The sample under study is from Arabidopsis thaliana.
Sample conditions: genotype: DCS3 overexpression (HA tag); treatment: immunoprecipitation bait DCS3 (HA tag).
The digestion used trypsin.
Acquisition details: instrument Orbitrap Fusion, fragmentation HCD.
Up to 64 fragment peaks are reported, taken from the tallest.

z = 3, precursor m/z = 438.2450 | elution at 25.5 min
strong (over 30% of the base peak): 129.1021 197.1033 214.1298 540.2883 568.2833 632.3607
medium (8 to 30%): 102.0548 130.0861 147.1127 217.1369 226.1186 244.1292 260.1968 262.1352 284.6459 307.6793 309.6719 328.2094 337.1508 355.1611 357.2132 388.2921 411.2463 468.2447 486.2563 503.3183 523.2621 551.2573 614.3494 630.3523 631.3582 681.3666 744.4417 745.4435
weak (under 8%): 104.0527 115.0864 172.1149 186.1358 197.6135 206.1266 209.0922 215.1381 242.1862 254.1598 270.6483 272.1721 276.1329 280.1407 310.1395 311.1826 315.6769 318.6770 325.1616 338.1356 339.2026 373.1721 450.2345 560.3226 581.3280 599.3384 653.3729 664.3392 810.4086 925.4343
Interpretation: GRPQELEDKLK (confidence 0.99)
Modified residues: none | Monoisotopic mass: 1311.7147 Da | Explained intensity: 74% | Backbone bonds with an ion: 8 of 10 | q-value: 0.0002 | Measured neutral mass: 1311.713 Da
Ion assignments:
568.2833,b5
129.1021,y1-H2O
632.3607,y5
540.2883,a5
197.1033,b2-NH3
214.1298,b2
503.3183,y4
226.1186,int. PQ
614.3494,y5-H2O
468.2447,int. PQEL
551.2573,b5-NH3
102.0548,immonium E
260.1968,y2
486.2563,int. LEDK
355.1611,int. PQE
388.2921,y3
745.4435,y6
244.1292,int. DK
284.6459,b5^2
147.1127,y1
337.1508,int. PQE-H2O
130.0861,y1-NH3
681.3666,b6
357.2132,int. DKL
307.6793,y5-H2O^2
925.4343,b8
276.1329,b5-NH3^2
373.1721,int. EDK
653.3729,a6
311.1826,b3
242.1862,y2-H2O
810.4086,b7
664.3392,b6-NH3
254.1598,int. RP
186.1358,a2